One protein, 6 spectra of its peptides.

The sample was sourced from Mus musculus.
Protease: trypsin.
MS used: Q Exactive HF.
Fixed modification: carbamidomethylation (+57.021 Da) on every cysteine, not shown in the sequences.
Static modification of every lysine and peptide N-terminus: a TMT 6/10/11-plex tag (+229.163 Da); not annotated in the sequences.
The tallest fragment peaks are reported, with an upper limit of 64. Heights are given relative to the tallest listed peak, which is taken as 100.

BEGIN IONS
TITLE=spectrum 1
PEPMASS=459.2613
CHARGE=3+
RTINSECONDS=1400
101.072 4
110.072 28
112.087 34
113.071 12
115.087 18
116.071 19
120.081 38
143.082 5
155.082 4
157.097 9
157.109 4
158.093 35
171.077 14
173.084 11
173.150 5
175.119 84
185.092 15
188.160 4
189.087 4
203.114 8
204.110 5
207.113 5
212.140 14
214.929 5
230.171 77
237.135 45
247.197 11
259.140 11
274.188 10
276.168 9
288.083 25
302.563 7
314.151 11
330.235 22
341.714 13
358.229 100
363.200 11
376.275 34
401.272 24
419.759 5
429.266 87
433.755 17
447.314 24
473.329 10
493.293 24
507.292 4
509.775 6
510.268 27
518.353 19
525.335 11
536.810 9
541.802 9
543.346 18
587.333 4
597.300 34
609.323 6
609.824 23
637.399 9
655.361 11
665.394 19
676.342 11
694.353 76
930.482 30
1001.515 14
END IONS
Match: QAPRPSFSTR
Assignment confidence: near certain, 99%
Other candidates: -
Fragment ions:
358.229  b1
429.266  b2
175.119  y1
230.171  tag ion
694.353  y6
120.081  imm(F)
158.093  y1-NH3
112.087  imm(R-NH3)
597.300  y5
930.482  y8-NH3
510.268  y4
401.272  a2
330.235  a1
665.394  b4-NH3
433.755  b6^2
185.092  int(PS)
171.077  int(ST-H2O)
1001.515  y9-NH3
341.714  b4^2
676.342  y6-H2O
363.200  y3
259.140  y2-NH3
541.802  b8-H2O^2
276.168  y2
157.097  int(PS-CO)
509.775  y9^2
101.072  imm(Q)
507.292  b7^2
157.109  y1-H2O
189.087  int(ST)

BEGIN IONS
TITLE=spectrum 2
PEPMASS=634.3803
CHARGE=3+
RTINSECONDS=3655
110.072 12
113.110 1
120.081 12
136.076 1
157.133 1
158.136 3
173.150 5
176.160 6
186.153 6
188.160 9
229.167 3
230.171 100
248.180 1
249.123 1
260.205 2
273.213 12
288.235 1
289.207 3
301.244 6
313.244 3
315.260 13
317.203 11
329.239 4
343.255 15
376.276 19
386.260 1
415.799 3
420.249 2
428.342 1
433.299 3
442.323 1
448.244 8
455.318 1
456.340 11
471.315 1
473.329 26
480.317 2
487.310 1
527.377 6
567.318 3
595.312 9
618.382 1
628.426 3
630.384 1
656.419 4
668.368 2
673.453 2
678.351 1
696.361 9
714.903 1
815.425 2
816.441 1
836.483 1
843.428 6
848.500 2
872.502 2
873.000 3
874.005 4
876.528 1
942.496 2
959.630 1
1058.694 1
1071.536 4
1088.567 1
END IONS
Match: SMFTFVEKPK
Assignment confidence: near certain, 99%
Other candidates: -
Fragment ions:
230.171  tag ion
473.329  y2
376.276  y1
120.081  imm(F)
317.203  b1
696.361  b4
595.312  b3
448.244  b2
843.428  b5
1071.536  b7
289.207  a1
567.318  a3
415.799  y3^2
942.496  b6
420.249  a2
668.368  a4
480.317  y4^2
455.318  y2-H2O
714.903  b8^2
959.630  y4
471.315  y4-H2O^2
1058.694  y5
678.351  b4-H2O

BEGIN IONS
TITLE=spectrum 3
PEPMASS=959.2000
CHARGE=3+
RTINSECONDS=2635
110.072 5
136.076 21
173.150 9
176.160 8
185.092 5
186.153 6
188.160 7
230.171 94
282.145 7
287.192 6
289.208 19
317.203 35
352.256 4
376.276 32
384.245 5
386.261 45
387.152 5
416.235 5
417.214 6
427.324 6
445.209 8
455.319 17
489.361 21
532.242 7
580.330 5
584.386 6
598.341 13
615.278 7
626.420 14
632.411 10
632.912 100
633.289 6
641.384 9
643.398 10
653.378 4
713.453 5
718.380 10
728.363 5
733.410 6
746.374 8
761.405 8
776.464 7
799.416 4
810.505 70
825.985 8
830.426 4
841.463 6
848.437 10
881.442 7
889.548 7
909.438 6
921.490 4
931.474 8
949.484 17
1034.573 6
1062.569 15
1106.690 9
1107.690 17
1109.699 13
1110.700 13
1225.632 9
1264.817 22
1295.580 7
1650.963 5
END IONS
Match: SPPSYSTLYPSSDPKPSHLK
Assignment confidence: near certain, 99%
Other candidates: -
Fragment ions:
632.912  y7^2
230.171  tag ion
810.505  y5
386.261  a2
317.203  b1
376.276  y1
1264.817  y7
136.076  imm(Y)
489.361  y2
289.208  a1
455.319  int(PK)
949.484  b7
1062.569  b8
626.420  y3
598.341  b4
848.437  b6
1225.632  b9
761.405  b5
825.985  y11^2
445.209  int(PPSY)
931.474  b7-H2O
282.145  int(PPS)
776.464  int(PKPSH)
532.242  int(PPSYS)
889.548  int(PKPSHL)
427.324  int(PK-CO)
733.410  a5
584.386  y6^2
841.463  int(PSSDPK)
633.289  int(PPSYST)
1034.573  a8
713.453  y4
387.152  int(PSSD)
185.092  int(PS)
1650.963  y11
110.072  imm(H)
580.330  b4-H2O
830.426  b6-H2O
921.490  a7

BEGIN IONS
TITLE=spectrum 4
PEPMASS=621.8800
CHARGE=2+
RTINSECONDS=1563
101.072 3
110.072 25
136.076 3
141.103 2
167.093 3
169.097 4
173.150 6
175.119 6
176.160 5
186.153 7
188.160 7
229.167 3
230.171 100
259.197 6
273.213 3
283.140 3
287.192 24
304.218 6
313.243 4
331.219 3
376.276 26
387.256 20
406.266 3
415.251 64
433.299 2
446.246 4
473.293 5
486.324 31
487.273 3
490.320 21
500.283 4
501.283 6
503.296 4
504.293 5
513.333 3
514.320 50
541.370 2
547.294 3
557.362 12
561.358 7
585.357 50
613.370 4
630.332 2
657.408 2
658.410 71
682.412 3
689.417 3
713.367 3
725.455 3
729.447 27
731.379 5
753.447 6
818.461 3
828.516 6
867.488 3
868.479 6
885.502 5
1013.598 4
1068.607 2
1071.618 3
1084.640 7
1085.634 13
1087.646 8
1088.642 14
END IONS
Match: GQVAPANK
Assignment confidence: very likely, 90%
Other candidates: -
Fragment ions:
230.171  tag ion
658.410  y4
415.251  b2
514.320  b3
585.357  b4
486.324  a3
729.447  y5
376.276  y1
287.192  b1
490.320  y2
387.256  a2
557.362  a4
561.358  y3
259.197  a1
828.516  y6
753.447  b6
473.293  y2-NH3
169.097  int(AP)
613.370  parent-NH3^2
867.488  b7
283.140  int(PAN)
101.072  imm(Q)
682.412  b5
725.455  a6
141.103  int(AP-CO)

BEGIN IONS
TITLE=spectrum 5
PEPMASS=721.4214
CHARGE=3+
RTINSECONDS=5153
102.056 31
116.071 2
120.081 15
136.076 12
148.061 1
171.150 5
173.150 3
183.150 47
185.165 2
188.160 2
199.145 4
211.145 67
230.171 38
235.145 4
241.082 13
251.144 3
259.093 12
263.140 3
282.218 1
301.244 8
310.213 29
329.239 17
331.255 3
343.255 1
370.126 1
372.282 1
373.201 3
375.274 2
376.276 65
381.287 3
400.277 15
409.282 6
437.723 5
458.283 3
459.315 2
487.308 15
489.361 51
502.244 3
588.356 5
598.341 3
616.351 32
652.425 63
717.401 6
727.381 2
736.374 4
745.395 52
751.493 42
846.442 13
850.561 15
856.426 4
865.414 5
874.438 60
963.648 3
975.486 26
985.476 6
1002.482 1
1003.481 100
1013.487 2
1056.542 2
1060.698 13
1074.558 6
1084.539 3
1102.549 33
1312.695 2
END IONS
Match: VASEEEEVPLVVYLK
Assignment confidence: near certain, 99%
Other candidates: -
Fragment ions:
1003.481  b7
211.145  int(PL)
376.276  y1
652.425  y3
874.438  b6
745.395  b5
489.361  y2
183.150  int(PL-CO)
751.493  y4
230.171  tag ion
1102.549  b8
616.351  b4
102.056  imm(E)
310.213  int(VPL)
975.486  a7
329.239  b1
487.308  b3
400.277  b2
850.561  y5
846.442  a6
241.082  int(EE-H2O)
1060.698  y7
136.076  imm(Y)
259.093  int(EE)
301.244  a1
1074.558  a8
985.476  b7-H2O
717.401  a5
409.282  int(VPLV)
588.356  a4
171.150  int(VV-CO)
856.426  b6-H2O
199.145  int(VV)
235.145  int(VY-CO)
263.140  int(VY)
963.648  y6
598.341  b4-H2O
1084.539  b8-H2O
727.381  b5-H2O
459.315  a3
1312.695  b10
372.282  a2

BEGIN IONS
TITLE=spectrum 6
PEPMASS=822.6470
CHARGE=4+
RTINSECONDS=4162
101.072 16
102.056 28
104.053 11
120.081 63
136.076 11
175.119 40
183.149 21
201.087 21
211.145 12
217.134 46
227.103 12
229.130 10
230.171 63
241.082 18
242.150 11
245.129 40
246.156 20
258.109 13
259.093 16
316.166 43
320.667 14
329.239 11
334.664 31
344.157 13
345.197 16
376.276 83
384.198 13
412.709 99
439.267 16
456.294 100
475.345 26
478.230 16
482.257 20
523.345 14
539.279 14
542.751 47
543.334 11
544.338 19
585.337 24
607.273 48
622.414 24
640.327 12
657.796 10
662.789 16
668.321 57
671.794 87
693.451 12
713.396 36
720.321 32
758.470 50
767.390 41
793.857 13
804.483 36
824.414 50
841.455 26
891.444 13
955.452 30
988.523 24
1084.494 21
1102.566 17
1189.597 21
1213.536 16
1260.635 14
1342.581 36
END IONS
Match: DHGEVGMEEEPFALGAEASNFQQEPIAR
Assignment confidence: near certain, 99%
Other candidates: -
Fragment ions:
456.294  y4
412.709  b6^2
671.794  b10^2
230.171  tag ion
120.081  imm(F)
668.321  b4
824.414  b6
607.273  b9^2
542.751  b8^2
217.134  int(PF-CO)
316.166  int(PFA)
767.390  b5
245.129  int(PF)
175.119  y1
713.396  y6
1342.581  b10
720.321  b11^2
334.664  b4^2
955.452  b7
102.056  imm(E)
841.455  y7
988.523  y8
585.337  y5
1189.597  y10
1084.494  b8
183.149  int(PI-CO)
201.087  int(AE)
246.156  y2
482.257  b2
241.082  int(EE-H2O)
1102.566  y9
1213.536  b9
439.267  y4-NH3
345.197  b1
662.789  b10-H2O^2
478.230  b7^2
101.072  imm(Q)
259.093  int(EE)
1260.635  y11
539.279  b3
793.857  b12^2
258.109  int(QE)
384.198  b5^2
640.327  a4
227.103  int(EP)
211.145  int(PI)
242.150  int(ALG)
104.053  imm(M)
229.130  y2-NH3

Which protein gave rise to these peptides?
Synaptopodin (Synpo, Q8CC35).

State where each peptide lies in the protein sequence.
VASEEEEVPLVVYLK (256-270), SPPSYSTLYPSSDPKPSHLK (567-586), GQVAPANK (587-594), SMFTFVEKPK (610-619), DHGEVGMEEEPFALGAEASNFQQEPIAR (641-668), QAPRPSFSTR (904-913).

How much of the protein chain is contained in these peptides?
Sequence coverage: 91/929 residues, 10%.